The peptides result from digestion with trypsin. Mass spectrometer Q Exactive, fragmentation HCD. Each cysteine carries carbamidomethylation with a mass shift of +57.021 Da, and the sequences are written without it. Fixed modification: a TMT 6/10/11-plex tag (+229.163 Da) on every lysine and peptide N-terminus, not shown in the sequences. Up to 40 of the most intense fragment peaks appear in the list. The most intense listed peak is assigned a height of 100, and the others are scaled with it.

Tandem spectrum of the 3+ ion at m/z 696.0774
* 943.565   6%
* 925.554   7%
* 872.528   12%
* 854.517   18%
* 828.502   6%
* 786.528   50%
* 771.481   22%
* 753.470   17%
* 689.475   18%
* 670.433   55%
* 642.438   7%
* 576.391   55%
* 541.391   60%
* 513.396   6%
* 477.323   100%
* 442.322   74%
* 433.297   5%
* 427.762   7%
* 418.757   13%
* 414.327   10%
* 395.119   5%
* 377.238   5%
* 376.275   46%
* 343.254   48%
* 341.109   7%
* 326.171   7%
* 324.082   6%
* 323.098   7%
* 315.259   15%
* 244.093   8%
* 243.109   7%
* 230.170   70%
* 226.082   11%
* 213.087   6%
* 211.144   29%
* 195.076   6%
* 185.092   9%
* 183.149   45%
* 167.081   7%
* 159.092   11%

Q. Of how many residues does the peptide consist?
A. It has 15 residues.

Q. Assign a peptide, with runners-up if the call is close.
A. LVVETTANQDPLVTK
Assignment confidence: almost certain
Other candidates: nothing close

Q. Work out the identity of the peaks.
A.
mz,ion
183.149,internal PL-CO
185.092,internal DP-CO
211.144,internal PL
213.087,internal DP
230.170,intact tag
243.109,internal NQ
244.093,internal QD
315.259,a1
326.171,internal DPL
343.254,b1
376.275,y1
414.327,a2
442.322,b2
477.323,y2
513.396,a3
541.391,b3
576.391,y3
642.438,a4
670.433,b4
689.475,y4
753.470,b5-H2O
771.481,b5
786.528,y5
854.517,b6-H2O
872.528,b6
925.554,b7-H2O
943.565,b7

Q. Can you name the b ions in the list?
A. b1, b2, b3, b4, b5, b6 and b7.

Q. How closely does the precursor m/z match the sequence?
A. Theoretical m/z = 696.0768, thus error = +0.8 ppm.

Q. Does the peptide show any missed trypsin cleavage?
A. None present.

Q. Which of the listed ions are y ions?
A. y1, y2, y3, y4 and y5.